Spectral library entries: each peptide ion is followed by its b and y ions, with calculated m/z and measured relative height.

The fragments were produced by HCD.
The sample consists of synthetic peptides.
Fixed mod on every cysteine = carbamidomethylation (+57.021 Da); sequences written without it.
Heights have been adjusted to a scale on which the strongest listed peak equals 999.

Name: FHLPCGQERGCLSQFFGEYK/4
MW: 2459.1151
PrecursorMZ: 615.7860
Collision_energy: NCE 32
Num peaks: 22
147.113 214 y1
285.135 863 b2
310.176 432 y2
322.158 93 y5^2
328.155 33 b5^2
395.692 49 y6^2
398.219 999 b3
448.198 33 b11^3
459.721 31 y7^2
496.240 584 y4
503.237 33 y8^2
514.903 108 b13^3
591.777 56 b10^2
643.309 667 y5
671.793 679 b11^2
728.335 316 b12^2
771.851 145 b13^2
790.377 566 y6
835.880 259 b14^2
909.414 97 b15^2
918.436 150 y7
1005.468 67 y8

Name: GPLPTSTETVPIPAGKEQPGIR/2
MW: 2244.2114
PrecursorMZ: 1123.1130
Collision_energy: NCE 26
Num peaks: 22
175.119 53 y1
365.218 29 b4
442.277 64 y4
466.266 24 b5
570.336 51 y5
699.378 27 y6
783.388 34 b8
846.968 26 y16^2
890.484 46 y17^2
983.504 272 b10
989.534 778 y19^2
1046.076 37 y20^2
1052.585 348 y10
1193.641 118 b12
1262.722 999 y12
1361.790 75 y13
1462.838 103 y14
1591.880 33 y15
1675.890 34 b17
1692.928 52 y16
1803.949 34 b18
1978.060 36 y19

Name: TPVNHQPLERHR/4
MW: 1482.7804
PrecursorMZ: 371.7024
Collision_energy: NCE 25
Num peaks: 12
175.119 217 y1
339.172 71 b6^2
358.197 73 y8^3
396.211 215 y9^3
404.233 992 y6^2
429.234 235 y10^3
461.585 999 y11^3
468.262 259 y7^2
536.792 191 y8^2
549.278 47 b5
593.813 460 y9^2
643.347 90 y10^2

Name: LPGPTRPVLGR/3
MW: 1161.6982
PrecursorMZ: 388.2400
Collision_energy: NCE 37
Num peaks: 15
175.119 115 y1
211.144 13 b2
232.140 31 y2
271.176 13 y5^2
345.224 40 y3
349.227 19 y6^2
399.751 68 y7^2
444.293 18 y4
448.277 290 y8^2
476.788 999 y9^2
525.314 288 y10^2
541.346 363 y5
798.494 2 y7
818.488 4 b8
952.569 2 y9

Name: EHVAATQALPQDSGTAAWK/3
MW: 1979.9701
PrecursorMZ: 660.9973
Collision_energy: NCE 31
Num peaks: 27
147.113 255 y1
159.094 180 imm W
267.109 150 b2
305.153 32 b6^2
333.192 165 y2
366.177 156 b3
369.182 204 b7^2
404.229 41 y3
404.701 210 b8^2
437.214 117 b4
475.266 63 y4
508.251 230 b5
530.757 981 y10^2
576.314 58 y5
587.299 53 y11^2
609.299 195 b6
631.312 36 b12^2
633.336 134 y6
720.367 228 y7
737.358 356 b7
737.370 356 y14^2
808.395 845 b8
808.407 845 y16^2
835.394 285 y8
921.479 193 b9
963.453 121 y9
1060.506 999 y10

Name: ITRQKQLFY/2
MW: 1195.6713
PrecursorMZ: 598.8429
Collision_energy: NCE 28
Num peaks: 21
182.081 99 y1
215.139 49 b2
314.200 8 b5^2
329.150 422 y2
371.240 65 b3
378.230 128 b6^2
434.772 390 b7^2
442.234 42 y3
491.777 26 y7^2
499.299 175 b4
508.306 999 b8^2
542.301 69 y8^2
570.292 34 y4
627.394 233 b5
698.387 13 y5
755.452 326 b6
826.446 10 y6
868.536 396 b7
982.547 27 y7
1015.605 47 b8
1083.595 27 y8